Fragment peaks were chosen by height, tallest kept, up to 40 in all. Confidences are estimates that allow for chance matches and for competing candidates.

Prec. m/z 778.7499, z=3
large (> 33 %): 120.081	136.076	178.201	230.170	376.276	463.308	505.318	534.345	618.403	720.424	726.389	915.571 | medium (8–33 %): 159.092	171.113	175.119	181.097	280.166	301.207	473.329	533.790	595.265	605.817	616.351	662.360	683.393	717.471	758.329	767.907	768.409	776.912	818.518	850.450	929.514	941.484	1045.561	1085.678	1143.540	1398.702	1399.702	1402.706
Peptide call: HVGGPM[Oxidation]YYAASVGLPTVLEK[TMT6plex] (high, 85%)
Modifications: oxidation on M6 and a TMT 6/10/11-plex tag on K20
Chemical formula: C104[13C]4H169N24[15N]O30S
Precursor error: -0.6 ppm
Explained intensity: 42%
Backbone bonds with an ion: 9 of 19
From protein: Peroxisomal bifunctional enzyme (Ehhadh, Q9DBM2)
Location: 654-673
Organism: Mus musculus
Neutral mass: 2333.228 Da
Residues the ladder does not order: H1-M6, Y8-V12, G13-L14
Peak annotations:
136.076,Imm-Y
230.170,tag ion
376.276,y(1)
505.318,y(2)
595.265,b(6)
618.403,y(3)
717.471,y(4)
758.329,b(7)
818.518,y(5)
915.571,y(6)
1085.678,y(8)

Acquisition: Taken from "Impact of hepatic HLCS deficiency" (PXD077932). Derived from Mus musculus. Recorded for this sample: run type: fraction series; material: liver; genotype: Hlcs floxed; time: 24 h fasted; tmt mix: eGFP-injected control and iCre-injected Hlcs liver knockout; fraction: 7. Digested with trypsin. Acquired on Orbitrap Fusion Lumos with HCD.